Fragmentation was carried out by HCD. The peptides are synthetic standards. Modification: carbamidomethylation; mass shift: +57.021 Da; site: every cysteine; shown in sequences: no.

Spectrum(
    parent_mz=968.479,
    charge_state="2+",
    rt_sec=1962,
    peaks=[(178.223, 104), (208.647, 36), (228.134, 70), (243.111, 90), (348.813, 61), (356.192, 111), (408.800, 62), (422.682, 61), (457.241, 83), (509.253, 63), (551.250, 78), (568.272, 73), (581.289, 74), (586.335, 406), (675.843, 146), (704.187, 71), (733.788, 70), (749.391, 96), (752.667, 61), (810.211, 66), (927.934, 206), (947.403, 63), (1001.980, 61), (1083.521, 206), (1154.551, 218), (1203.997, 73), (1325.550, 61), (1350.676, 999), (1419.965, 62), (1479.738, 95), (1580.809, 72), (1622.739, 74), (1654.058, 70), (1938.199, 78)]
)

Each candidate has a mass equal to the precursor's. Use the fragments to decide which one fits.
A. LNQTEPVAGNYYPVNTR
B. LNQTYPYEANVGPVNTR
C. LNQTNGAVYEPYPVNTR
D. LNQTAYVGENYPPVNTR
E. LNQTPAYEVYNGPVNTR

Which one? A, LNQTEPVAGNYYPVNTR. b and y ions matched in the spectrum: 10 for A, 5 for B, 6 for C, 5 for D and 5 for E.

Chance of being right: 99%
Marked peaks: 228.13 [b2] | 243.11 [internal-NQ] | 356.19 [b3] | 457.24 [b4] | 568.27 [b5-H2O] | 586.34 [y5] | 675.84 [y12²⁺] | 749.39 [y6] | 1083.52 [y9] | 1154.55 [y10] | 1350.68 [y12] | 1479.74 [y13]